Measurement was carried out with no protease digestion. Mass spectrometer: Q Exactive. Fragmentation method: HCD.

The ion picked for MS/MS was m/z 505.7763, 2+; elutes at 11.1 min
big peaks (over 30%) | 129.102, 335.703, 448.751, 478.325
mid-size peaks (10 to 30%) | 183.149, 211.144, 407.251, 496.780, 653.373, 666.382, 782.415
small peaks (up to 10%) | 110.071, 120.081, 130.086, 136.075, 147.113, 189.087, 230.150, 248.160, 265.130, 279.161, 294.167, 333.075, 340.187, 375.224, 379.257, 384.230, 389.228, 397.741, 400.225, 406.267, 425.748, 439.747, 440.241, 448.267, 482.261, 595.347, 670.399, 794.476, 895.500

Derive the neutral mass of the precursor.
1009.538 Da, the result of (m/z minus 1.00728) times 2.

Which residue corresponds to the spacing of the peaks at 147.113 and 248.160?
Observed difference: 101.047. Matching residue: threonine (T). Residue mass: 101.048.

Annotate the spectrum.
147.113 y1 +K; 248.160 y2 +T; 482.261 y4 +YA; 595.347 y5 +L; 666.382 y6 +A; 794.476 y7 +K; 397.741 y7^2; 448.267 y8^2 +T; 129.102 y1-18; 130.086 y1-17; 230.150 y2-18; 389.228 y7-17^2; 189.087 a2; 136.075 Imm-Y

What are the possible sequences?
DTKALYATK
Confidence in the match: 90%

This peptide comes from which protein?
Serine/threonine-protein kinase LATS1 (LATS1, O95835), residues 726 to 734.

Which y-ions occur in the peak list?
y1, y2, y4, y5, y6, y7 and y8.

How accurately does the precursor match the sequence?
The calculated m/z is 505.7795, so the error is -6.3 ppm.

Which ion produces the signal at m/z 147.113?
The ion at m/z 147.113 is y1, corresponding to the last residue (K), charge 1+.